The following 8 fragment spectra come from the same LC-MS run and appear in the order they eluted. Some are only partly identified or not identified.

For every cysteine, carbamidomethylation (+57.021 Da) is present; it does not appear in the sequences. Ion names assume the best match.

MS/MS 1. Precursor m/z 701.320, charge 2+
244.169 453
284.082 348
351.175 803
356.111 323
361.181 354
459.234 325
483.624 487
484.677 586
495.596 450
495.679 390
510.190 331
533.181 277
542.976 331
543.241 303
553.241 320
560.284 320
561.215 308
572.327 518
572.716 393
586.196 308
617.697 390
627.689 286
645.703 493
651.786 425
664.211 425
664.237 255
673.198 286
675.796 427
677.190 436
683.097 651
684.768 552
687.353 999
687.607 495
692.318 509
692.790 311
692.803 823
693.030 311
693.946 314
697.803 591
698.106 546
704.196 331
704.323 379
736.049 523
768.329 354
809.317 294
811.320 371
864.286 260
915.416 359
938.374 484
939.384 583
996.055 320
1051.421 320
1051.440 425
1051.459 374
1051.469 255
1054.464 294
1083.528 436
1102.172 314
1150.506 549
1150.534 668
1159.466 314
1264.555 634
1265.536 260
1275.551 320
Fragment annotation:
y2 244.169
y7 809.317
y8 938.374
y9 1051.459
y10 1150.534
y11 1264.555
b3 351.175
p-H2O++ 692.318
p-NH3++ 692.803
Best hit: HNVIESTCGCPK - high
Matched intensity: 19%
Cleavages seen: 6 of 11
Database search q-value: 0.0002
Taxon: Candidatus Lokiarchaeum
Observed mass: 1400.625 Da

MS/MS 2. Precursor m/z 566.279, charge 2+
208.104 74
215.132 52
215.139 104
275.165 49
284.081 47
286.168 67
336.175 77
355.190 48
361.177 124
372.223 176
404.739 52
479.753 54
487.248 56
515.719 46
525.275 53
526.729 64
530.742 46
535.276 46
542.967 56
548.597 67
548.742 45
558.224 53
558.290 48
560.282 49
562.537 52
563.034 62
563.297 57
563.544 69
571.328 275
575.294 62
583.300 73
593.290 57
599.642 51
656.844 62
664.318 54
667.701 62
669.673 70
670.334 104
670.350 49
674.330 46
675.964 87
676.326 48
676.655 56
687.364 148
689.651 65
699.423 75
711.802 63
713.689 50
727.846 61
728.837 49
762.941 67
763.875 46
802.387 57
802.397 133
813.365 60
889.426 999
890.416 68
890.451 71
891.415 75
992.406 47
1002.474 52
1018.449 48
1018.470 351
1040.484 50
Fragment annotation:
y3 372.223
y4 487.248
y6 687.364
y7 802.397
y8 889.426
y9 1018.470
y6-NH3 670.334
a2 215.139
Best hit: IESDLSDPQK - high
Matched intensity: 37%
Cleavages seen: 6 of 9
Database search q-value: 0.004
Taxon: Candidatus Lokiarchaeum
Observed mass: 1130.543 Da

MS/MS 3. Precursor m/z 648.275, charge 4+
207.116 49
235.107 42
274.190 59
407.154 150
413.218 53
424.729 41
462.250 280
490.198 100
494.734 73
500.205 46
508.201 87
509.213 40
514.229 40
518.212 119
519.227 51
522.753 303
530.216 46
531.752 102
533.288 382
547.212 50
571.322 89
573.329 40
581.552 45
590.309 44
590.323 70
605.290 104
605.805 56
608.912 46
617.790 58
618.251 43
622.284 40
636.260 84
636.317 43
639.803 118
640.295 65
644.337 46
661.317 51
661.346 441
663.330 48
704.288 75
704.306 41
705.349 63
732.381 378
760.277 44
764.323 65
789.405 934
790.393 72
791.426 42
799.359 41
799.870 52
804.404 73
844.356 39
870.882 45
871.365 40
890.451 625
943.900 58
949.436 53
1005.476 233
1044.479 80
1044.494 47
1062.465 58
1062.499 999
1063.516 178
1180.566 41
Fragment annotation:
y8++ 424.729
y15++ 799.359
y17++ 943.900
b5 518.212
b6 704.288
b15+++ 581.552
b5-H2O 500.205
Best hit: RGCGSWECNCGGHHSIPFEASGK - low
Observed mass: 2589.071 Da

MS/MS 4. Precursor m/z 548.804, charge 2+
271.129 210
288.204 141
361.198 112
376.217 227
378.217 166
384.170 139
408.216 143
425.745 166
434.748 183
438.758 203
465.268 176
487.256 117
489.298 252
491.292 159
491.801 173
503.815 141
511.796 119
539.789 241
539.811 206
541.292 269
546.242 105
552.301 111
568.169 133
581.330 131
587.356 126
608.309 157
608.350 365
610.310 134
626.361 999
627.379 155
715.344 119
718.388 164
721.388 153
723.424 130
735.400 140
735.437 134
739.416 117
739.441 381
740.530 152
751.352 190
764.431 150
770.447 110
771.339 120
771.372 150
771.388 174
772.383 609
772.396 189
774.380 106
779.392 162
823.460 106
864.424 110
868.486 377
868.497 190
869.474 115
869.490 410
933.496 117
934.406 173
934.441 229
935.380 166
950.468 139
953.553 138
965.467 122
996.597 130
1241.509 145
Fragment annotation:
y3 376.217
y4 489.298
y5 626.361
y6 739.441
y7 868.486
y7++ 434.748
y8++ 491.292
b5 608.309
b6 721.388
b6++ 361.198
y5-H2O 608.350
y7-H2O++ 425.745
p-H2O++ 539.789
y7 M+1 869.490
Best hit: DLELHLQTK - high
Matched intensity: 35%
Cleavages seen: 6 of 8
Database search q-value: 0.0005
Taxon: Candidatus Lokiarchaeum
Observed mass: 1095.593 Da

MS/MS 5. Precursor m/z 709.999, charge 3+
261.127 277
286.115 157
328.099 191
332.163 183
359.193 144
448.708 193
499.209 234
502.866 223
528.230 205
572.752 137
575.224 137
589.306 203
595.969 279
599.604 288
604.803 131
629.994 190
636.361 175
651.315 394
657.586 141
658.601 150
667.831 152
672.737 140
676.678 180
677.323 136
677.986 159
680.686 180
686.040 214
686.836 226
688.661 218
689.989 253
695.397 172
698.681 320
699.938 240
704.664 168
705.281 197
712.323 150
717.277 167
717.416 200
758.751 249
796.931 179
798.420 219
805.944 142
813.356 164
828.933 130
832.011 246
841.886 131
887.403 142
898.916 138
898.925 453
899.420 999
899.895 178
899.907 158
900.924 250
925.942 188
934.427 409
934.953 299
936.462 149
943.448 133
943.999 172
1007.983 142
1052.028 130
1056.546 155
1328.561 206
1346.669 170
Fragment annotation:
y17++ 934.427
b2 261.127
b3 332.163
b16++ 898.916
y15-NH3++ 841.886
b8-H2O 813.356
p-CH4SO+++ 688.661
Best hit: IM(ox)APDDATQNACEIIHQGK - low
Observed mass: 2126.975 Da

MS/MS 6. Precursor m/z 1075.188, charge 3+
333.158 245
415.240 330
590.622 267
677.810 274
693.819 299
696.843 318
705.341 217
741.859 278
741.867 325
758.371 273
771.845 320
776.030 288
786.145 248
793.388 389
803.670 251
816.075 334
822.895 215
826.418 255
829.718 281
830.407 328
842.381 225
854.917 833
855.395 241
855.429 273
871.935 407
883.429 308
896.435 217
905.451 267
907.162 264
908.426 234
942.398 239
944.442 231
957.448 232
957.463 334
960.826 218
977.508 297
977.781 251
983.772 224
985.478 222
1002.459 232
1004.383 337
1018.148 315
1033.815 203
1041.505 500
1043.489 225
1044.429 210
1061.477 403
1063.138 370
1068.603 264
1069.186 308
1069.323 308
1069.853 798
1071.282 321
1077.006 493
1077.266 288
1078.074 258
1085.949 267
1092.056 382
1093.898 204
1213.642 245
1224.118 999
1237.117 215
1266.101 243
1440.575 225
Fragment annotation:
y9 1041.505
y14++ 758.371
y16++ 871.935
b14++ 854.917
b15++ 883.429
b17++ 985.478
b22++ 1266.101
p-H2O+++ 1069.186
Best hit: RHNMKPEECTVVVQGFGNVGQYTCLTAK - low
Observed mass: 3222.542 Da

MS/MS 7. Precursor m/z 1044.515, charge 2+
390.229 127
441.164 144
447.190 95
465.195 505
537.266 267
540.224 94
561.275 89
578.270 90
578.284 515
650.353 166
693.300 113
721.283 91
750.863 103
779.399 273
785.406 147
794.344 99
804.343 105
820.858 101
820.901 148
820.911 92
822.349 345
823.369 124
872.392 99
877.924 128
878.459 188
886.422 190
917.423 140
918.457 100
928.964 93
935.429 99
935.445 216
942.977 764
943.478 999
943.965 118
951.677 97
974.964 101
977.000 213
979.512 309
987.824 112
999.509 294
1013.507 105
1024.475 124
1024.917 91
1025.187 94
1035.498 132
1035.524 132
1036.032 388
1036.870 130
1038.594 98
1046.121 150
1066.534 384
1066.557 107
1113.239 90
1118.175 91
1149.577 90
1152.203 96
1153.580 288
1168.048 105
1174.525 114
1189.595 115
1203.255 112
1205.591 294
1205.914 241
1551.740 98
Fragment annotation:
y4 390.229
y5 537.266
y6 650.353
y7 779.399
y8 878.459
y9 979.512
y10 1066.534
y11 1153.580
y17++ 943.478
b4 465.195
b5 578.284
b6 693.300
b7 822.349
b8 935.429
b14 1551.740
b4-H2O 447.190
b7-H2O 804.343
b8-H2O 917.423
p-H2O++ 1035.498
Best hit: SDYVIDELSSTVELM(ox)GVSK - high
Matched intensity: 44%
Cleavages seen: 13 of 18
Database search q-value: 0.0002
Taxon: Candidatus Lokiarchaeum
Observed mass: 2087.015 Da

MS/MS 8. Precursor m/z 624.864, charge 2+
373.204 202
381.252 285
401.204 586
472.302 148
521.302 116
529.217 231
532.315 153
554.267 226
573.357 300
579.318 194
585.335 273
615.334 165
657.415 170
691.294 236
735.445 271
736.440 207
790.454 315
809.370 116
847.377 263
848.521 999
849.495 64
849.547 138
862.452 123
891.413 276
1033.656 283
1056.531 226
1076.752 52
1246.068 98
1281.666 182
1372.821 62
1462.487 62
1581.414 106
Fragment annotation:
y5 521.302
y7 735.445
y8 848.521
b4 401.204
b6 615.334
y9-H2O++ 472.302
Best hit: SEAILTLGFLGK - fairly high
Matched intensity: 32%
Cleavages seen: 4 of 11
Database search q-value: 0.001
Taxon: Candidatus Lokiarchaeum
Observed mass: 1247.713 Da

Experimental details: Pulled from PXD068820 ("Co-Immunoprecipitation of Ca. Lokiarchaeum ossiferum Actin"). organism=Candidatus Lokiarchaeum ossiferum. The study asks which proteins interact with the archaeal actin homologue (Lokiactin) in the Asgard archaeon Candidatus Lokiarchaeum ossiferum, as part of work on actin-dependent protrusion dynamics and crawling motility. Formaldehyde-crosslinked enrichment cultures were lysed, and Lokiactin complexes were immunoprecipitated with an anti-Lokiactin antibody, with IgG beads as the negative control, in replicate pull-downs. The sample: material: formaldehyde-crosslinked cell lysate; treatment: anti-Lokiactin antibody pull-down; extract: immunoprecipitation, on-bead digest. Digestion was done with trypsin. Acquired on timsTOF HT.